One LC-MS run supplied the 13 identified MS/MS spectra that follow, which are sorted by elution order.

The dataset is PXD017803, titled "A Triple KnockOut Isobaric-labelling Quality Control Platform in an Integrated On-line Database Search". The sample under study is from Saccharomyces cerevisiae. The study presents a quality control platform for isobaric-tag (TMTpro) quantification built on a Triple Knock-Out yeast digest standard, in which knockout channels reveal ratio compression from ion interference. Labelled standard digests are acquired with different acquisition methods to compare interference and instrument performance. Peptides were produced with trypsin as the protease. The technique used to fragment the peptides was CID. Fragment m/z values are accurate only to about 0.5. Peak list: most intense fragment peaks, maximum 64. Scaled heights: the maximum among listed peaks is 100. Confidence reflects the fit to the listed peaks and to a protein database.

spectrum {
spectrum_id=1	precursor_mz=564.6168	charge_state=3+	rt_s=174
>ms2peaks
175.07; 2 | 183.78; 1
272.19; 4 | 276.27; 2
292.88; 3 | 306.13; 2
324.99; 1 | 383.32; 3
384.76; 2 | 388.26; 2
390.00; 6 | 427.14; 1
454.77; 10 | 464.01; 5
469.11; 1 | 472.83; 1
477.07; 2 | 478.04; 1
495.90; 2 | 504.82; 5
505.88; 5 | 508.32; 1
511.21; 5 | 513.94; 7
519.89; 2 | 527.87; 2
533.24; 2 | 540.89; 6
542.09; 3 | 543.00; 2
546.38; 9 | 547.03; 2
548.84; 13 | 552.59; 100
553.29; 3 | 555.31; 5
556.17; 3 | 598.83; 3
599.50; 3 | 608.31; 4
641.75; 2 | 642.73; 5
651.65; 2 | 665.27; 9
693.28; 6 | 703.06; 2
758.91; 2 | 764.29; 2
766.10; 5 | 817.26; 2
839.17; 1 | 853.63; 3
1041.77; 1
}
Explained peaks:
ion	m/z
y1	175.07
y3	390.00
b7-H2O^2	454.77
b9-H2O^2	548.84
b10^2	608.31
y6	665.27
b12-H2O^2	693.28
y7	766.10
Peptide candidates:
  (itraq8)-SASTSTSTSTSTNR, 90%
Precursor error: +0.5 ppm; Cleavages seen: 5 of 13; Protein match: Down-regulator of invasive growth 1 (DIG1, Q03063)

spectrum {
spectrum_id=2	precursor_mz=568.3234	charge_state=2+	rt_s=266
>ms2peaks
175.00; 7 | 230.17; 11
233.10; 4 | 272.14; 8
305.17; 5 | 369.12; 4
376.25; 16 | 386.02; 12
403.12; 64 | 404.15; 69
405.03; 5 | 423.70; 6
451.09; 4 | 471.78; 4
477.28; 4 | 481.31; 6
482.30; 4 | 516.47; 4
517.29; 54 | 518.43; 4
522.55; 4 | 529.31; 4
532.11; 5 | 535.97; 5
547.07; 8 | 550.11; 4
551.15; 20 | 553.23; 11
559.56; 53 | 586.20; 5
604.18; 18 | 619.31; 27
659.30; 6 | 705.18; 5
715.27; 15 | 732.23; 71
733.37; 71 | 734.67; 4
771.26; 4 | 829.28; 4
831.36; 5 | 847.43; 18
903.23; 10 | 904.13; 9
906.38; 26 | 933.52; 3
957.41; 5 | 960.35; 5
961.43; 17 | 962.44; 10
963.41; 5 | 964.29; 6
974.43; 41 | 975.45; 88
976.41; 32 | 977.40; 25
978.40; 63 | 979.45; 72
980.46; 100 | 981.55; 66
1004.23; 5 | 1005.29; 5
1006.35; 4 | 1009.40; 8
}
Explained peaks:
ion	m/z
y1	175.00
y2-NH3	272.14
a1	376.25
y3-NH3	386.02
y3	403.12
b1	404.15
b1 isotope	405.03
b2	517.29
b2 isotope	518.43
y4	532.11
p-H2O^2	559.56
b3	604.18
y5	619.31
y6-NH3 or b4-H2O	715.27
y6	732.23
b4	733.37
b5	847.43
b6	961.43
b6 isotope	962.44
Peptide candidates:
  (itraq8)-VLSENNR, 99%
Precursor error: +2.0 ppm; Cleavages seen: 6 of 6; Protein match: ATP synthase subunit 5, mitochondrial (ATP5, P09457)

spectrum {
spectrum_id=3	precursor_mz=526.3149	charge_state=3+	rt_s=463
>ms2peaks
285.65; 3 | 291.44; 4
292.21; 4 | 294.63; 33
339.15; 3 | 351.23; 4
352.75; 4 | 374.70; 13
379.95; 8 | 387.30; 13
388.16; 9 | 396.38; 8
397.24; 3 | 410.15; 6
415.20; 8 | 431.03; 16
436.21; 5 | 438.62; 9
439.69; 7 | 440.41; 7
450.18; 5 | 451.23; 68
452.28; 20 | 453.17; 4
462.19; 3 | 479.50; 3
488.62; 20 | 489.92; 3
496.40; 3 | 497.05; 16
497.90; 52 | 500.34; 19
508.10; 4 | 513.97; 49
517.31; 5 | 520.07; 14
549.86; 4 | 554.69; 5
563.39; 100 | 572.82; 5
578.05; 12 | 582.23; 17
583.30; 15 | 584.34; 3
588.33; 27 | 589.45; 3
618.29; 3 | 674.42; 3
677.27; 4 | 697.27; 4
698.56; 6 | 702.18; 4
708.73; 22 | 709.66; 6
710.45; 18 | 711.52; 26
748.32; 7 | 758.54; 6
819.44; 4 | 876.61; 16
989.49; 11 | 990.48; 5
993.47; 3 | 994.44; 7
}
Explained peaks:
ion	m/z
y2^2	294.63
y3^2	351.23
b5^2	374.70
y4^2	379.95
b6^2	410.15
y5^2	415.20
b7^2	438.62
y1	451.23
y1 isotope	452.28
y7^2	500.34
y2	588.33
y2 isotope	589.45
b4	677.27
b5	748.32
y4	758.54
b6	819.44
b8	989.49
b8 isotope	990.48
Peptide candidates:
  (itraq8)-SADVAAGLHK(itraq8), 99%
Precursor error: +2.2 ppm; Cleavages seen: 7 of 9; Protein match: Small ribosomal subunit protein uS5m (MRPS5, P33759)

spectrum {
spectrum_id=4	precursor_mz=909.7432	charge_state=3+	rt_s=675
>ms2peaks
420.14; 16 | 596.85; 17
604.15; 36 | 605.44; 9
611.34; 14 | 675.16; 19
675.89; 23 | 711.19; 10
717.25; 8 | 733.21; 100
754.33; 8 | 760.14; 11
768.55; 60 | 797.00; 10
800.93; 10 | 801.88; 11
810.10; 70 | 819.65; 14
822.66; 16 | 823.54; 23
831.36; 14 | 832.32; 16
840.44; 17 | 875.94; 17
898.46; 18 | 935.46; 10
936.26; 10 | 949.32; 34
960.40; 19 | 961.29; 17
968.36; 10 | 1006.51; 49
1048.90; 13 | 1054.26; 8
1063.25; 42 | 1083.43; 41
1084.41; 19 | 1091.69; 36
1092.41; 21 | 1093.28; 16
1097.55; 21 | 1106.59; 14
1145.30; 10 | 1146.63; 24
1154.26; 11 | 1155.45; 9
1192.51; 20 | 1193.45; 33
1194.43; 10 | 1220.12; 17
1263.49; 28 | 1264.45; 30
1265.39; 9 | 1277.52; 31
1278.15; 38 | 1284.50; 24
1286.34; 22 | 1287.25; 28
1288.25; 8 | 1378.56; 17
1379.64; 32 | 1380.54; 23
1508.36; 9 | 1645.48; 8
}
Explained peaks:
ion	m/z
b1	420.14
y10^2	596.85
y5	604.15
b8^2	675.16
b3	711.19
y6	717.25
b9^2	733.21
y13^2	754.33
b10^2	768.55
y7	831.36
b4	840.44
y16-H2O^2	935.46
b13^2	949.32
y8	960.40
b5	968.36
b15-NH3^2	1054.26
b6	1083.43
b6 isotope	1084.41
y9	1091.69
y10	1192.51
y11	1263.49
b19^2	1277.52
y12	1378.56
Peptide candidates:
  (itraq8)-DQYEQDHEDATMENLSLNDR, 99%
Precursor error: +1.6 ppm; Cleavages seen: 15 of 19; Protein match: Hsp90 co-chaperone Cdc37 (CDC37, P06101)

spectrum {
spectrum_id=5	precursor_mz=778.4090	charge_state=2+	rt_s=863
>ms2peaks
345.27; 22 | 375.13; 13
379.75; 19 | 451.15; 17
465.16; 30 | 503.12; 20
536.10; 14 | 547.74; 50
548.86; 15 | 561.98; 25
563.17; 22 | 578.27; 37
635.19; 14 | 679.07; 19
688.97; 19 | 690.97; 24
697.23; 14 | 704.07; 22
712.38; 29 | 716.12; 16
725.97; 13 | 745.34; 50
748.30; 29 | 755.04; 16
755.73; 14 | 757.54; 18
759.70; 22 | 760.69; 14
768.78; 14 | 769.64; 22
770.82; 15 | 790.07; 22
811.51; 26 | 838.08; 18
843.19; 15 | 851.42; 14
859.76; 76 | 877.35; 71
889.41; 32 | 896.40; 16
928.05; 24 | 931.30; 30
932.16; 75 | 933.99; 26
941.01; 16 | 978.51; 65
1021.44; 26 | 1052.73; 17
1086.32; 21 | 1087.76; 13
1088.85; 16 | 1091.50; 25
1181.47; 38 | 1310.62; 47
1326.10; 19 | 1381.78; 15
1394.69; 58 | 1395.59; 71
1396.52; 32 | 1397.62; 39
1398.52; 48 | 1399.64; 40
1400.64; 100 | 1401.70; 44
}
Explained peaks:
ion	m/z
y3	375.13
b1	465.16
b2	578.27
a4	748.30
y7	877.35
b5	889.41
y8	978.51
y9	1091.50
b7	1181.47
b8	1310.62
Peptide candidates:
  (itraq8)-C(cam)ITPLYEEAR, 99%
Precursor error: +1.0 ppm; Cleavages seen: 6 of 9; Protein match: Transcriptional regulator CRZ1 (CRZ1, P53968)

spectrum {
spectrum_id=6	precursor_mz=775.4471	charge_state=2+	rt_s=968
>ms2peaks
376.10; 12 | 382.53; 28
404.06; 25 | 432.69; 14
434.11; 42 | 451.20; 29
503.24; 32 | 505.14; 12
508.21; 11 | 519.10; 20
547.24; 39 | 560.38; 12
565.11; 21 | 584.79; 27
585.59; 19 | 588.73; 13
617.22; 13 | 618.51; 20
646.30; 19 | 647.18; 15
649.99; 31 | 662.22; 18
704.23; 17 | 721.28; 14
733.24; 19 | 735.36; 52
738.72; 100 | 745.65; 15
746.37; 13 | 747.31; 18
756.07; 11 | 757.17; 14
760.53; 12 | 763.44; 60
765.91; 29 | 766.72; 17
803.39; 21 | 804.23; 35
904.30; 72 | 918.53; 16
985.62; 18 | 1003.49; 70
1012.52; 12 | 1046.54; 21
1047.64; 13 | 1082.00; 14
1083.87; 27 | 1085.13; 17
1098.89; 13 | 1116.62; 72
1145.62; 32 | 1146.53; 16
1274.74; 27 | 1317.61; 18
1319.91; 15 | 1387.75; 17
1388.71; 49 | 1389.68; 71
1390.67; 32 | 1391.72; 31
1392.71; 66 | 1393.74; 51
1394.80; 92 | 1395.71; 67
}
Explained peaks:
ion	m/z
b1	434.11
y4	503.24
b2	547.24
y5	617.22
b3	646.30
y6	704.23
b4	733.24
y8	904.30
y9	1003.49
y10	1116.62
b9	1274.74
Peptide candidates:
  (itraq8)-EIVSLSNQVTR, 99%
Precursor error: +1.2 ppm; Cleavages seen: 8 of 10; Protein match: tRNA (guanine(9)-N1)-methyltransferase (TRM10, Q12400)

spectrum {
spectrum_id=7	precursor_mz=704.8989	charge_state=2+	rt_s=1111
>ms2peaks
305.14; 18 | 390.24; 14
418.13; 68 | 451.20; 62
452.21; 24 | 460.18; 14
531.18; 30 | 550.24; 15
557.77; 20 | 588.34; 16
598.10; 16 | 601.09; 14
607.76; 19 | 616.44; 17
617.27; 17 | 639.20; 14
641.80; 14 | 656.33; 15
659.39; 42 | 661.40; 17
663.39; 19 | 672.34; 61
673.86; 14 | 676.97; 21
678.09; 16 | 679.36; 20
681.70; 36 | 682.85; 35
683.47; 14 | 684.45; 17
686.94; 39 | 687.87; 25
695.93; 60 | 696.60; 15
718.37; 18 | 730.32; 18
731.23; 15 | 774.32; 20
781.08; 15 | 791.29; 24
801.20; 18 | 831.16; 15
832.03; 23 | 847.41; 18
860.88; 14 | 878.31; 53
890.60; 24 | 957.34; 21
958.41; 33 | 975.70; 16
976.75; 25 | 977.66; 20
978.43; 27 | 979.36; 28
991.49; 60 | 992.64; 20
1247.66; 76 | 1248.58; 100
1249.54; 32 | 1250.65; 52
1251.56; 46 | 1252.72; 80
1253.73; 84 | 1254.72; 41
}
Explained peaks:
ion	m/z
a1	390.24
b1	418.13
b2	531.18
p-H2O^2	695.93
y7-NH3	774.32
y7	791.29
y8	878.31
y9	991.49
y9 isotope	992.64
Peptide candidates:
  (itraq8)-ILSLTC(cam)GQGR, 98%
Precursor error: +1.5 ppm; Cleavages seen: 3 of 9; Protein match: Transcription elongation factor SPT6 (SPT6, P23615)

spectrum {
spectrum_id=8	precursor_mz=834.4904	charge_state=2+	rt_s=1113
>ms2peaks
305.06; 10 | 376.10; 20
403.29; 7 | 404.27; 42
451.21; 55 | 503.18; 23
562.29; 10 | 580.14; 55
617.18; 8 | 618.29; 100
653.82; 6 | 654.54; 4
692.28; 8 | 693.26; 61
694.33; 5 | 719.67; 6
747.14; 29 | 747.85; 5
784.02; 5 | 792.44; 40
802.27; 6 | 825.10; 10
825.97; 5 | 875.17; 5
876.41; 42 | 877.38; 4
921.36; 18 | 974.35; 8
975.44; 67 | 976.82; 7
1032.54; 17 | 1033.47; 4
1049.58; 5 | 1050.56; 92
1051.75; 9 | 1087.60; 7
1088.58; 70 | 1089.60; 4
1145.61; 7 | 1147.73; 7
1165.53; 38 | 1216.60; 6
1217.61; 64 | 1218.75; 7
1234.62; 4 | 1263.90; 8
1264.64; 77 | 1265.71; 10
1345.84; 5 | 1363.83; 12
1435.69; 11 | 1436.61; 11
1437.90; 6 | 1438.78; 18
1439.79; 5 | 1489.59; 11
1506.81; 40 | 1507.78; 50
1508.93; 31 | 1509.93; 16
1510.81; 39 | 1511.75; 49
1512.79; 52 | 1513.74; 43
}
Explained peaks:
ion	m/z
a1	376.10
b1	404.27
y1	451.21
b2	503.18
y2-H2O	562.29
y2	580.14
b3	618.29
y3	693.26
y3 isotope	694.33
y4	792.44
p-H2O^2	825.10
b5	876.41
b5 isotope	877.38
y5	921.36
b6	975.44
y6-H2O	1032.54
y6	1050.56
y6 isotope	1051.75
b7	1088.58
b7 isotope	1089.60
y7	1165.53
b8	1217.61
b8 isotope	1218.75
y8	1264.64
y8 isotope	1265.71
Peptide candidates:
  (itraq8)-VVDEEVIEK(itraq8), 99%
Precursor error: +3.6 ppm; Cleavages seen: 8 of 8; Protein match: ATP-dependent RNA helicase DBP3 (DBP3, P20447)

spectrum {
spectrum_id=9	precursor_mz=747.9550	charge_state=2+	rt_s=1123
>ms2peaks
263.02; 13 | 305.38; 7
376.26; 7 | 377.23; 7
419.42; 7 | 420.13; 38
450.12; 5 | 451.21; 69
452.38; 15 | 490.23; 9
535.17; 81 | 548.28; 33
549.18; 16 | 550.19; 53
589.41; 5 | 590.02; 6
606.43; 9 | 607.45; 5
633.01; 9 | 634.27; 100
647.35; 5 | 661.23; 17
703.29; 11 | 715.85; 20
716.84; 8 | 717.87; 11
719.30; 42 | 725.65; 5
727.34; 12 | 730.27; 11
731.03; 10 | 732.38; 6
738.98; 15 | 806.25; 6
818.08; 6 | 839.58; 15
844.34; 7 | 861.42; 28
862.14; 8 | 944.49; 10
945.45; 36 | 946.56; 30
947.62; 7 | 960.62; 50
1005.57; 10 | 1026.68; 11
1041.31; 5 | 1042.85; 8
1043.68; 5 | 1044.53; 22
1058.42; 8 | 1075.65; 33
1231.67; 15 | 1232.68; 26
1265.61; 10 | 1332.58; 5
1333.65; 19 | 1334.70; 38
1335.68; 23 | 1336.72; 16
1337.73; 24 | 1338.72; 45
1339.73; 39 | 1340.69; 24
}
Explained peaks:
ion	m/z
b1	420.13
y1	451.21
y1 isotope	452.38
b2	535.17
y2	550.19
b3	634.27
p-H2O^2	738.98
b5	844.34
y5	861.42
b6	945.45
y6	960.62
b7	1044.53
y7	1075.65
Peptide candidates:
  (itraq8)-DDVLPTVK(itraq8), 99%
Precursor error: +2.7 ppm; Cleavages seen: 6 of 7; Protein match: UBP3-associated protein BRE5 (BRE5, P53741)

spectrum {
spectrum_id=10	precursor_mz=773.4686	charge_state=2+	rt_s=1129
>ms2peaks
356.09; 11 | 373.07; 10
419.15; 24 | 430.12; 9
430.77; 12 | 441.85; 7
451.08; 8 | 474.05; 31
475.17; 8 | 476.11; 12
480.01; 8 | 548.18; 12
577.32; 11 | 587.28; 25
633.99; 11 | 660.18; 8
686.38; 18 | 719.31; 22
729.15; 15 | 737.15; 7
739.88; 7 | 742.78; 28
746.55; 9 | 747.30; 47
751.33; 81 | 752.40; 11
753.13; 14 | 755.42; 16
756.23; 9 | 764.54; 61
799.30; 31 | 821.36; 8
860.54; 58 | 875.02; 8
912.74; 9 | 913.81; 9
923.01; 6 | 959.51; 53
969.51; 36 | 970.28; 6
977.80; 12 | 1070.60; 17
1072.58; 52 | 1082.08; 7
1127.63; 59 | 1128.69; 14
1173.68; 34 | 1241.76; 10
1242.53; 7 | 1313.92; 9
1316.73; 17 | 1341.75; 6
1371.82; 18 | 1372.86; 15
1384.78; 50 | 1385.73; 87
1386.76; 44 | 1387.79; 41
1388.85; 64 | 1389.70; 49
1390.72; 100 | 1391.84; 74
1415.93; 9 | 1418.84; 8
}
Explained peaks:
ion	m/z
y3-NH3	356.09
y3	373.07
b1	419.15
y4	474.05
y4 isotope	475.17
b2	476.11
b3	577.32
y5	587.28
y6	686.38
a5	719.31
b5	747.30
p-H2O^2	764.54
y7	799.30
b6	860.54
b7	959.51
y9	969.51
y10	1070.60
b8	1072.58
y11	1127.63
y11 isotope	1128.69
b9	1173.68
b11	1371.82
b11 isotope	1372.86
Peptide candidates:
  (itraq8)-NGTGIIVITPTR, 99%
Precursor error: +2.2 ppm; Cleavages seen: 9 of 11; Protein match: ATP-dependent RNA helicase HAS1 (HAS1, Q03532)

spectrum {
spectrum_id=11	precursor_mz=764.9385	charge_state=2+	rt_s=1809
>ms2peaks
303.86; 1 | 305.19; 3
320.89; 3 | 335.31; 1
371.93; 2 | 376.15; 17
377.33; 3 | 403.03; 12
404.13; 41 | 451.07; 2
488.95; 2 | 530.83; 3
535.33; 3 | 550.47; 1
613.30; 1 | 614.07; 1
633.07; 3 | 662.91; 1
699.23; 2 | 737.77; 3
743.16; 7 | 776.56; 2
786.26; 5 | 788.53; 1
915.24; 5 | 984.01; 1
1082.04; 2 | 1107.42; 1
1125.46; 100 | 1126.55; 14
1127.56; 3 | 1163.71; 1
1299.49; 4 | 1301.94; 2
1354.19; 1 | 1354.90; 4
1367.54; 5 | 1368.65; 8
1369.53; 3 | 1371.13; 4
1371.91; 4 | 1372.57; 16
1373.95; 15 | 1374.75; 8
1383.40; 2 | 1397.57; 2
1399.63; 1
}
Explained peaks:
ion	m/z
y2-NH3	320.89
a1	376.15
b1	404.13
y5	699.23
b4	743.16
y6	786.26
y7	915.24
y9	1125.46
y9 isotope	1126.55
Peptide candidates:
  (itraq8)-VPIESTFLYR, 98%
Precursor error: +1.3 ppm; Cleavages seen: 4 of 9; Protein match: Inositol phosphosphingolipids phospholipase C (ISC1, P40015)

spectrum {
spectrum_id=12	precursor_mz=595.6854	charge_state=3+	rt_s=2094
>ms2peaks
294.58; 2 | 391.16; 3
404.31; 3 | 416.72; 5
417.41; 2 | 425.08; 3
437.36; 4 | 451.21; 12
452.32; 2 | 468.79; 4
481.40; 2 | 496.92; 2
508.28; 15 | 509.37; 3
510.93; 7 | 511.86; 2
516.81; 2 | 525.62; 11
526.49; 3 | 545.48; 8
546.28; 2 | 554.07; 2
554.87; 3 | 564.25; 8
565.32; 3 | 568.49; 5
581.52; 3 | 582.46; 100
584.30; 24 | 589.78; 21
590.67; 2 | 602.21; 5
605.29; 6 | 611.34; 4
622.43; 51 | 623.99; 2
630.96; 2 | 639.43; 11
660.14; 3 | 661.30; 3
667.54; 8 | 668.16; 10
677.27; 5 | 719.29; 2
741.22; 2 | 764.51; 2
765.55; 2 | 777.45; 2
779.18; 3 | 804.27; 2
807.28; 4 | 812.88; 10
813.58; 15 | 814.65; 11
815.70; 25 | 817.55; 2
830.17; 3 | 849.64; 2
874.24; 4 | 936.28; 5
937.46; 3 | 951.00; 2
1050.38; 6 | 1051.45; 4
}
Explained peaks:
ion	m/z
y1	451.21
y1 isotope	452.32
b5^2	468.79
y2	508.28
y2 isotope	509.37
b6^2	525.62
b7^2	582.46
p-H2O^3	589.78
y3-NH3	605.29
y3	622.43
b8^2	639.43
b9^2	668.16
b4	807.28
b6	1050.38
b6 isotope	1051.45
Peptide candidates:
  (itraq8)-IELFENINGK(itraq8), 99%
Precursor error: +2.8 ppm; Cleavages seen: 6 of 9; Protein match: Ribonuclease H2 subunit B (RNH202, Q05635)

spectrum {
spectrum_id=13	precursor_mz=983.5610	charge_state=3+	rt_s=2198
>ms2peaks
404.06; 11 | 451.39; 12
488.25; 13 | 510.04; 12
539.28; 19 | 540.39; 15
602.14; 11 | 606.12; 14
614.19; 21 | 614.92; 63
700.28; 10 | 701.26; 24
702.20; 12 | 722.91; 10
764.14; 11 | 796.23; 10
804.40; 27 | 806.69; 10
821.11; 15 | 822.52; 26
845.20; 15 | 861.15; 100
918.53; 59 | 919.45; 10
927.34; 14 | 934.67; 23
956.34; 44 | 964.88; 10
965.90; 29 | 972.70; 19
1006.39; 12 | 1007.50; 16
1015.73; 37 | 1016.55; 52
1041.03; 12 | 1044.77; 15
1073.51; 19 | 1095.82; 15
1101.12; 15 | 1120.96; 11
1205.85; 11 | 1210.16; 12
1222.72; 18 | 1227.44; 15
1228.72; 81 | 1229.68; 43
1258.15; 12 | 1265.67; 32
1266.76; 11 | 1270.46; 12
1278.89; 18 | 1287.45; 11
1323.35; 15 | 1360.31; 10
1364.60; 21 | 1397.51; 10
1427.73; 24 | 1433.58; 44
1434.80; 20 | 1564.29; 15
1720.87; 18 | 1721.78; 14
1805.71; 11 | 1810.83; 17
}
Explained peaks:
ion	m/z
y1	451.39
y8^2	614.92
y10^2	700.28
y11^2	764.14
b12^2 or y4-NH3	804.40
b4	822.52
b13^2	861.15
y5	918.53
y5 isotope	919.45
b16^2	1016.55
y18^2	1120.96
b8	1222.72
y8	1228.72
y8 isotope	1229.68
b13	1720.87
b13 isotope	1721.78
Peptide candidates:
  (itraq8)-QYLITQNGSIQGLPNVPQELK(itraq8), 90%
Precursor error: +0.7 ppm; Cleavages seen: 8 of 20